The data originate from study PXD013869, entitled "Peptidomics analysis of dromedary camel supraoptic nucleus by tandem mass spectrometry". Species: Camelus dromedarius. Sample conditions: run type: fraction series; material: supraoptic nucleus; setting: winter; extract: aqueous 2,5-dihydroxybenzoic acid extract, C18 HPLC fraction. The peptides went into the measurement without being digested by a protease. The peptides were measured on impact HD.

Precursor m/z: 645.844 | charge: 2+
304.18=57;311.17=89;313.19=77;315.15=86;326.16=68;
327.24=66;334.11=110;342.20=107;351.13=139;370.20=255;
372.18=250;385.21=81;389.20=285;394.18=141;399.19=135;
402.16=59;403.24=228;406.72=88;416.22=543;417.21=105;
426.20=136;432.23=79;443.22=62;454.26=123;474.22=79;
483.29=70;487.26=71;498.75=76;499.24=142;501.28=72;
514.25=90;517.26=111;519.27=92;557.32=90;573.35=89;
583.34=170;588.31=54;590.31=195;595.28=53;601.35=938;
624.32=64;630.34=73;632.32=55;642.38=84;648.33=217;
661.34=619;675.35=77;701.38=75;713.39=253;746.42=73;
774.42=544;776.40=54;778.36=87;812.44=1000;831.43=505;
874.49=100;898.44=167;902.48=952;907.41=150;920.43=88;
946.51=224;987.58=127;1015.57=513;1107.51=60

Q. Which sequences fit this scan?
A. RFQSAAIGALQE
How sure: 0.99

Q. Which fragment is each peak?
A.
mz,ion
902.48,b9
661.34,b6
774.42,b7
416.22,b8 2+
1015.57,b10
831.43,b8
389.20,y3
372.18,y3-NH3
590.31,b5
499.24,y5-H2O
517.26,y5
874.49,a9
519.27,b4
432.23,b3
313.19,int ALQ
701.38,y7
630.34,y6
443.22,y4-NH3
304.18,b2

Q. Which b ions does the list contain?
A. b2, b3, b4, b5, b6, b7, b8, b9 and b10.